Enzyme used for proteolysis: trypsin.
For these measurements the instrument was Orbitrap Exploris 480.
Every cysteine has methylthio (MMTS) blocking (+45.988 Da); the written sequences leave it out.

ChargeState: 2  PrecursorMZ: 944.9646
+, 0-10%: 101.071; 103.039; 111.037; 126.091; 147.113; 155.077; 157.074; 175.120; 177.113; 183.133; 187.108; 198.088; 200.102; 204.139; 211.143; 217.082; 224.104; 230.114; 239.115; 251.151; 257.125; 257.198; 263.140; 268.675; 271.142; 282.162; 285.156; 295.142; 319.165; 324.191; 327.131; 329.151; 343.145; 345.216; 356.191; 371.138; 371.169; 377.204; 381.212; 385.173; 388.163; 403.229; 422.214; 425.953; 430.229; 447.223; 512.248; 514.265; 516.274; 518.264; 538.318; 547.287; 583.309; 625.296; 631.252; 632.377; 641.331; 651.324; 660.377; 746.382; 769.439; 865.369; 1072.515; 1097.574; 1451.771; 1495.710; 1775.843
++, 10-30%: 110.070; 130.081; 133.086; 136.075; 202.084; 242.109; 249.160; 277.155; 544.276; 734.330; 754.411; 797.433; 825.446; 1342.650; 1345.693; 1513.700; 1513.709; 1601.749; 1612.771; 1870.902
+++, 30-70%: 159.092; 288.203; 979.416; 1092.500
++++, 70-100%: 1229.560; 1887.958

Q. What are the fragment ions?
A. 175.120 y1 +R, 288.203 y2 +L, 403.229 y3 +D, 518.264 y4 +D, 734.330 y6 +SE, 865.369 y7 +M, 979.416 y8 +N, 1092.500 y9 +I, 1229.560 y10 +H, 1342.650 y11 +L, 1513.709 y13 +GN, 1612.771 y14 +V, 1775.843 y15 +Y, 277.155 b2 +LY, 547.287 b5 +VGN, 660.377 b6 +L, 797.433 b7 +H, 1601.749 b14, 1495.710 y13-H2O, 249.160 a2, 632.377 a6, 769.439 a7, 217.082 int(SE), 251.151 int(LH), 263.140 int(YV), 271.142 int(VGN), 285.156 int(GNL), 422.214 int(GNLH), 110.070 H immonium, 136.075 Y immonium

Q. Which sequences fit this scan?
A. LYVGNLHINMSEDDLR
Confidence in the match: 99%
Alternatives: nothing close

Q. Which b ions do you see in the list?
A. b2, b5, b6, b7 and b14.

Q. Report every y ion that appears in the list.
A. y1, y2, y3, y4, y6, y7, y8, y9, y10, y11, y13, y14 and y15.